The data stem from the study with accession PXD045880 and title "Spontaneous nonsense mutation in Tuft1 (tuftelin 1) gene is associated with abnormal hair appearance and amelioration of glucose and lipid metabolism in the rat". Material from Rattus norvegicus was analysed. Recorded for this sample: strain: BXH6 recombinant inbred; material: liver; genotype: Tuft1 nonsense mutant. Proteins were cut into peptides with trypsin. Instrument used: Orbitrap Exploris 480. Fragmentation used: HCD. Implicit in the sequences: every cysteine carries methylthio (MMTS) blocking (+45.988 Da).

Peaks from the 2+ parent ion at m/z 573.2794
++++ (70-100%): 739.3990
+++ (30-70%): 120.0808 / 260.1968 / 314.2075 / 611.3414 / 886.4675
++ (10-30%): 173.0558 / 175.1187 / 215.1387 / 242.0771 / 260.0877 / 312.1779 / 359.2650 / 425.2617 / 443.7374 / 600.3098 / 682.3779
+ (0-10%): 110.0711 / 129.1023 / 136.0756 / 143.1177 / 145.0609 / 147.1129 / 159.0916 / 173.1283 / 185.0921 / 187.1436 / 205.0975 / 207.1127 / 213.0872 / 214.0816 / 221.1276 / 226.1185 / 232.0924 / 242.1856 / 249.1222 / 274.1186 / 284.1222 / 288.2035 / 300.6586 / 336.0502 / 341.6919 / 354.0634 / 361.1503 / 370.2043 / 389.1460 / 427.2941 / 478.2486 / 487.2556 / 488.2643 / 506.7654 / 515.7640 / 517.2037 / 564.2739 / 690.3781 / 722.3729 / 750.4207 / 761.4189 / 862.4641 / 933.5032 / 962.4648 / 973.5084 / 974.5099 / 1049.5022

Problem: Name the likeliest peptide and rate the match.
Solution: DGSFGAWLHR (very high, 99%)

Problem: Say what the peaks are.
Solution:
110.0711,immonium H
120.0808,immonium F
145.0609,a2
159.0916,immonium W
173.0558,b2
175.1187,y1
205.0975,int FG
232.0924,a3
242.0771,b3-H2O
260.0877,b3
312.1779,y2
341.6919,y5++
370.2043,y6++
389.1460,b4-H2O
425.2617,y3
443.7374,y7++
478.2486,y8-H2O++
487.2556,y8++
515.7640,y9++
517.2037,b6-H2O
564.2739,parent-H2O++
611.3414,y4
682.3779,y5
722.3729,y6-NH3
739.3990,y6
886.4675,y7
973.5084,y8

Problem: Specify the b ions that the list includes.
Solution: b2 and b3.

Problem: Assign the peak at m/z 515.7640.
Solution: Identity of m/z 515.7640: y9++ - the last 9 residues (GSFGAWLHR), charge 2+.

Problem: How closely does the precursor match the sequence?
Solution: Theoretical m/z 573.2780; mass error +2.5 ppm.